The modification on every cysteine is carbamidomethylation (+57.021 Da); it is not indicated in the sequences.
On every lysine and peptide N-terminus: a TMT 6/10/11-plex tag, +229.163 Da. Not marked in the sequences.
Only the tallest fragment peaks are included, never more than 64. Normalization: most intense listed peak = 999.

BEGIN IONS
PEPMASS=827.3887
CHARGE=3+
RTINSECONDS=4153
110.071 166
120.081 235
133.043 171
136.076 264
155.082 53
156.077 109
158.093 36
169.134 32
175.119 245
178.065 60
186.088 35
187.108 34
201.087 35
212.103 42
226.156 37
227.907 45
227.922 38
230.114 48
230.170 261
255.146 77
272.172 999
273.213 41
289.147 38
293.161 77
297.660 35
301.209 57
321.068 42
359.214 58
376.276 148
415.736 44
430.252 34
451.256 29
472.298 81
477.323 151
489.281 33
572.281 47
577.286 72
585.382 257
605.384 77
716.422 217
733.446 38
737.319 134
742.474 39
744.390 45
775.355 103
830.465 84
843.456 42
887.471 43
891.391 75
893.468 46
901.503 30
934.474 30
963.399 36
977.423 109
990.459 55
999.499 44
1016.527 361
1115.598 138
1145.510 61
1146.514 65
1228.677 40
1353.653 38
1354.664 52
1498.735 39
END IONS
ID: ELLMNADVICCTCVGAGDPR
Probability correct: 99%
Other possibilities: none in contention
Modified residues: only the fixed ones
Formula: C98[13C]4H171N28[15N]O34S4
Calculated mass: 2479.1531 Da
Intensity explained: 51%
Backbone bonds with an ion: 12 of 19
Organism: Homo sapiens
Order not shown by the fragments: C10-V14, G15-D18
Peak assignments:
ion	m/z
y2	272.17
b7	1016.53
tag ion	230.17
b3	585.38
y1	175.12
b4	716.42
Imm-C(cam)	133.04
b8	1115.60
b5	830.47
b2	472.30
y2-NH3	255.15
b1	359.21
y6	572.28
b7-NH3	999.50
int. CC	321.07
b9	1228.68
y1-NH3	158.09
int. NA	186.09
b6	901.50

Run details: Taxonomy: Homo sapiens. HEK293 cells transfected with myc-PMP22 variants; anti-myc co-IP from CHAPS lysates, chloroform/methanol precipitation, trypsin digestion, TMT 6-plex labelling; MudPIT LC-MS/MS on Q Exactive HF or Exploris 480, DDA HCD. The sample: strain: HEK293; material: cell lysate; treatment: anti-myc co-immunoprecipitation (PMP22 bait); extract: anti-myc immunoprecipitate; method: TMT 6-plex, MudPIT LC-MS/MS. For digestion, trypsin was used. Tandem mass spectra were obtained by HCD.